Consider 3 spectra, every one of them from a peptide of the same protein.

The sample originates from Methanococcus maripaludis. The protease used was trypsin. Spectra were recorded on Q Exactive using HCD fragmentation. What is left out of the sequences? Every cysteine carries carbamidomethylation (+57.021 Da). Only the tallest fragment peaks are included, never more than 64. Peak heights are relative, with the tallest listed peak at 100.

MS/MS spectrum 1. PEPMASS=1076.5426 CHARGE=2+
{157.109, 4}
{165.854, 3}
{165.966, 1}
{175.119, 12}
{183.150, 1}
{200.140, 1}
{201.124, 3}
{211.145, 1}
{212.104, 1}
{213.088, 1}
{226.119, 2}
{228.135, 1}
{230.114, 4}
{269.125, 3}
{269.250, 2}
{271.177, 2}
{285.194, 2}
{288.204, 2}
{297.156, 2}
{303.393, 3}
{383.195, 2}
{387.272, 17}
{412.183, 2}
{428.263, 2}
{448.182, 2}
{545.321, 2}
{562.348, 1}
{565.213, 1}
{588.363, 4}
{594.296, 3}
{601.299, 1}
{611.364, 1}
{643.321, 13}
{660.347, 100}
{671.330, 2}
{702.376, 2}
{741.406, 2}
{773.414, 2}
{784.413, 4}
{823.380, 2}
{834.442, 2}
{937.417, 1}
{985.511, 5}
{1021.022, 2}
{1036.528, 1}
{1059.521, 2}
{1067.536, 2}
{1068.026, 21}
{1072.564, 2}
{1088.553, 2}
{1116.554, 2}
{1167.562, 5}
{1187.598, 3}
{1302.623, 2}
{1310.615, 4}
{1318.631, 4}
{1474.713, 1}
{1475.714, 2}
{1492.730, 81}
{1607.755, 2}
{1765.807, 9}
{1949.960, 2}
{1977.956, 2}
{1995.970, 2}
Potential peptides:
#1 RQFLDPVEMAMFNADVIR | 99%
Matched peaks: 157.109 -> y1-H2O+; 175.119 -> y1+; 213.088 -> DP internal; 271.177 -> y2-NH3+; 288.204 -> y2+; 387.272 -> y3+; 448.182 -> FNAD internal; 545.321 -> b4+; 594.296 -> b10++; 643.321 -> b5-NH3+; 660.347 -> b5+; 834.442 -> y7+; 985.511 -> b8+; 1036.528 -> y9+; 1067.536 -> parent-H2O++; 1068.026 -> parent-NH3++; 1088.553 -> a9+; 1116.554 -> b9+; 1167.562 -> y10+; 1187.598 -> b10+; 1318.631 -> b11+; 1474.713 -> y13-H2O+; 1475.714 -> y13-NH3+; 1492.730 -> y13+; 1607.755 -> y14+; 1765.807 -> b15+; 1949.960 -> a17+; 1977.956 -> b17+; 1995.970 -> y17+

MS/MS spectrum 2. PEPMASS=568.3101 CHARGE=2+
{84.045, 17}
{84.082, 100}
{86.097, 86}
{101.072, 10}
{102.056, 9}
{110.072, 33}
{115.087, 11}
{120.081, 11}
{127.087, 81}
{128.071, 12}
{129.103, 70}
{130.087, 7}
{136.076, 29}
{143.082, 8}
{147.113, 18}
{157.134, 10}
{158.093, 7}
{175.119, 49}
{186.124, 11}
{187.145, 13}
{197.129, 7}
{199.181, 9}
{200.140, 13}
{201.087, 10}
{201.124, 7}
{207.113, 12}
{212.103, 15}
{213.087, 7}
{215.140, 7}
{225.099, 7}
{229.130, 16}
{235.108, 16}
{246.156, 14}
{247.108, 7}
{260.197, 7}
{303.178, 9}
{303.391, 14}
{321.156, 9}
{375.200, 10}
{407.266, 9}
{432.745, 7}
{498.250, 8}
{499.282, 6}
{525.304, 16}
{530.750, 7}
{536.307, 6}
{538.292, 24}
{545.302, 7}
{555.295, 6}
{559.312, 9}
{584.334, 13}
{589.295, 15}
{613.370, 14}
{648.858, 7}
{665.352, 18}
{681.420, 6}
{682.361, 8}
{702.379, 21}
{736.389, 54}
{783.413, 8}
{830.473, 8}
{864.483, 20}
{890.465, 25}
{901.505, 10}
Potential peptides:
#1 YAAKLVDEAR | 99%
Matched peaks: 84.045 -> imm. E-H2O; 84.082 -> imm. K-NH3; 86.097 -> imm. L/I; 102.056 -> imm. E; 136.076 -> imm. Y; 158.093 -> y1-NH3+; 175.119 -> y1+; 207.113 -> a2+; 229.130 -> y2-NH3+; 235.108 -> b2+; 246.156 -> y2+; 375.200 -> y3+; 589.295 -> y5+; 702.379 -> y6+; 830.473 -> y7+; 890.465 -> b8+; 901.505 -> y8+

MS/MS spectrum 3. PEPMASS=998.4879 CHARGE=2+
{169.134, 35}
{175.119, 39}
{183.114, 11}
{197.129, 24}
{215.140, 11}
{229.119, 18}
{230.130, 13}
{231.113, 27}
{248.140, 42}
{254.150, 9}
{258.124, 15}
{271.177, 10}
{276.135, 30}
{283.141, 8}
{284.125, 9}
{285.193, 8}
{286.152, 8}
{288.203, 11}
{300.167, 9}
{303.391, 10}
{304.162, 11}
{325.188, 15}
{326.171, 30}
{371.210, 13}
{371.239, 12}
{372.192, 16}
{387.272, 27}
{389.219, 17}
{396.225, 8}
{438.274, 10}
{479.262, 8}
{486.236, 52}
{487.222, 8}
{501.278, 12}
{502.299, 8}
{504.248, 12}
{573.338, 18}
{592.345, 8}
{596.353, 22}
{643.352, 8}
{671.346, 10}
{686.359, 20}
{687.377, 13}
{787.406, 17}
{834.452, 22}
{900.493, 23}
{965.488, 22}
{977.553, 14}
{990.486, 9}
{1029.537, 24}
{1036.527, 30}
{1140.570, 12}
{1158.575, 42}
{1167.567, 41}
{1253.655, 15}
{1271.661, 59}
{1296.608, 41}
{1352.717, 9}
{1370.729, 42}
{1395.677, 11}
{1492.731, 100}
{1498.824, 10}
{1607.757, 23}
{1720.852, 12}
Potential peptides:
#1 QFLDPVEMAMFNADVIR | 99%
Matched peaks: 169.134 -> PV-CO internal; 175.119 -> y1+; 197.129 -> PV internal; 229.119 -> LD internal; 248.140 -> a2+; 258.124 -> b2-H2O+; 271.177 -> y2-NH3+; 276.135 -> b2+; 288.203 -> y2+; 326.171 -> LDP internal; 371.210 -> b3-H2O+; 372.192 -> b3-NH3+; 387.272 -> y3+; 389.219 -> b3+; 486.236 -> b4-H2O+; 487.222 -> b4-NH3+; 502.299 -> y4+; 504.248 -> b4+; 573.338 -> y5+; 687.377 -> y6+; 834.452 -> y7+; 965.488 -> y8+; 1036.527 -> y9+; 1167.567 -> y10+; 1296.608 -> y11+; 1395.677 -> y12+; 1492.731 -> y13+; 1607.757 -> y14+; 1720.852 -> y15+

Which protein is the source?
F420-dependent methylenetetrahydromethanopterin dehydrogenase (mtd, Q6M099).

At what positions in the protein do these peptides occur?
RQFLDPVEMAMFNADVIR (125-142), QFLDPVEMAMFNADVIR (126-142), YAAKLVDEAR (237-246).

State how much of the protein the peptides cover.
10%, that is 28 of 277 residues.